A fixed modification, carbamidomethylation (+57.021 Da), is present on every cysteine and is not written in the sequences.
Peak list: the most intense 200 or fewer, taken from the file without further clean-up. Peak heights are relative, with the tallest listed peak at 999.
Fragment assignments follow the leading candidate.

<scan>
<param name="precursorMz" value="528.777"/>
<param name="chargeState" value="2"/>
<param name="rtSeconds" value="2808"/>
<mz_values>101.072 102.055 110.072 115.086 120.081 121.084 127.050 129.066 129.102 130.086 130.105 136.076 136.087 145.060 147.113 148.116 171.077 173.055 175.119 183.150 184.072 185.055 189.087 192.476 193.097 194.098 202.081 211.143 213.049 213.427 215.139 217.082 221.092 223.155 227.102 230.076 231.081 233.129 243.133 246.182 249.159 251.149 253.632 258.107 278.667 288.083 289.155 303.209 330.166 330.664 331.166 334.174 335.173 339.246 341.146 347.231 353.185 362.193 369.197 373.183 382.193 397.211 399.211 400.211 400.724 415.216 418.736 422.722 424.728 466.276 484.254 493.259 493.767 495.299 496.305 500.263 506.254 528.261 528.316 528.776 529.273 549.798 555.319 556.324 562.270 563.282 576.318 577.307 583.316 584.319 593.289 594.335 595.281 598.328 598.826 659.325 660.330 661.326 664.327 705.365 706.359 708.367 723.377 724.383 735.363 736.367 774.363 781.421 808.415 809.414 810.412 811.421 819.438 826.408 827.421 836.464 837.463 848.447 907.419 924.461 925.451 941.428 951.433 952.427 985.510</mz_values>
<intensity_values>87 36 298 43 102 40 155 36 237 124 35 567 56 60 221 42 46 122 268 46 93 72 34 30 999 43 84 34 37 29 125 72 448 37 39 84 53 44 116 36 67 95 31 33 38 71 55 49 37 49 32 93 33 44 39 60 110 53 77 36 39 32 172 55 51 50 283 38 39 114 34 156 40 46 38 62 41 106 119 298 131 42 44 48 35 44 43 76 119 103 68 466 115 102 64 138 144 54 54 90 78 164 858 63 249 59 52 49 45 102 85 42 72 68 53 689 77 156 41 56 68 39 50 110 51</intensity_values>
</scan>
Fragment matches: 147.113 y1, 303.209 y2, 466.276 y3, 594.335 y4, 723.377 y5, 362.193 y5^2, 836.464 y6, 418.736 y6^2, 500.263 y7^2, 221.092 b2, 334.174 b3, 129.102 y1-18, 130.086 y1-17, 577.307 y4-17, 289.155 y4-17^2, 705.365 y5-18, 706.359 y5-17, 353.185 y5-18^2, 819.438 y6-17, 193.097 a2, 528.776 p^2, 215.139 int LE-28, 243.133 int LE, 258.107 int EQ, 101.072 Q immonium, 102.055 E immonium, 136.076 Y immonium, 130.105 y1-18+i, 148.116 y1+i, 194.098 a2+i, 529.273 p^2+i, 724.383 y5+i, 837.463 y6+i
Best candidate: GYLEQYRK
Estimated probability: 0.99
Not ruled out: none
Modifications: none
Formula: C48H73N13O14
Monoisotopic mass: 1055.5400 Da
Explained intensity: 51%
Bonds covered: 7 of 7
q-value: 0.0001
Measured neutral mass: 1055.539 Da
Order taken from the database: none
Likely co-fragmented peptide: TDRPLPENPYHSR, 3+, precursor 527.93. Ions: 175.119 y1, 217.082 b2, 373.183 b3, 399.211 y3, 562.270 y4, 583.316 b5, 659.325 y5, 809.414 b7

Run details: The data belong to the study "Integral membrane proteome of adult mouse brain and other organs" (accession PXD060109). Sample organism: Mus musculus. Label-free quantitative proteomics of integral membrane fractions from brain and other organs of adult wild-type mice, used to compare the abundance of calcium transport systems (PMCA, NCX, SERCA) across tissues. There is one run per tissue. Sample conditions: genotype: wild type; material: bladder; extract: integral membrane fraction (carbonate-extracted); time: adult. Protease: trypsin.